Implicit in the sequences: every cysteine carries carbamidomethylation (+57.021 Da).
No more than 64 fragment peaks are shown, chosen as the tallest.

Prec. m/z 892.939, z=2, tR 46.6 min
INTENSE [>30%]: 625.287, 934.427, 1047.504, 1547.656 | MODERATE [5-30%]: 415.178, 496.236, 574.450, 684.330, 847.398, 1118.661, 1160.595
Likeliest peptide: [Gln->pyro-Glu]-QVVADELLSYTDSFSK, 90%
Calculated mass: 1783.8516 Da | Share of listed intensity explained: 78% | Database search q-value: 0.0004 | Precursor neutral mass: 1783.863 Da | Order not shown by the fragments: Q1-D5, T11-K16
Fragment ions: b_5 = 496.236, b_6 = 625.287, y_6 = 684.330, y_7 = 847.398, y_8 = 934.427, y_9 = 1047.504, y_10 = 1160.595

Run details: The sample derives from Arabidopsis thaliana. Protease for the digest: trypsin. The instrument used was Q Exactive.